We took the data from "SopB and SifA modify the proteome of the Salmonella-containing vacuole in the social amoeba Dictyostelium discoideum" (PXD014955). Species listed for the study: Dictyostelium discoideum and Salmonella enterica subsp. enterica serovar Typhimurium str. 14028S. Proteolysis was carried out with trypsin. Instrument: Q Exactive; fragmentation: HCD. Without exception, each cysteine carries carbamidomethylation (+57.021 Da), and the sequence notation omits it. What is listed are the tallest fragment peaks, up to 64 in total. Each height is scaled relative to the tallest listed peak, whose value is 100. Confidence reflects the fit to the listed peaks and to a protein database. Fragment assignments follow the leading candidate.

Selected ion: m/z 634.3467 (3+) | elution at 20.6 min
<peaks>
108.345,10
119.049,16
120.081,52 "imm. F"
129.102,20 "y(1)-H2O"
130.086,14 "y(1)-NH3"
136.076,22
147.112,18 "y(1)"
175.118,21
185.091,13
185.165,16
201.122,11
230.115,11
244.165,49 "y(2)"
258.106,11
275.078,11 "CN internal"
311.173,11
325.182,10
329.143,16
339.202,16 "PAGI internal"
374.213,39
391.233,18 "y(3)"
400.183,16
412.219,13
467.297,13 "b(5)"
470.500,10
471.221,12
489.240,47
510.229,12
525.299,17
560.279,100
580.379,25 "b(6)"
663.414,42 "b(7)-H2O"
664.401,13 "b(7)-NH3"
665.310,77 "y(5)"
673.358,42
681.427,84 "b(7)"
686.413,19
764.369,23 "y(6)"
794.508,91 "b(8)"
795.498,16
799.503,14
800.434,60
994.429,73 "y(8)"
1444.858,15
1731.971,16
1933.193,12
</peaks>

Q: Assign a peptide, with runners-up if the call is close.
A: KPAGILTILDDVCNFPK
Match confidence: 99%

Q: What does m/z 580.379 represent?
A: mz=580.379; ion=b(6); description=the first 6 residues (KPAGIL), charge 1+

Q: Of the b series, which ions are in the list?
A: b5, b6, b7 and b8.

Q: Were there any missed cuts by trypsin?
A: None.

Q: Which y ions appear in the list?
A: y1, y2, y3, y5, y6 and y8.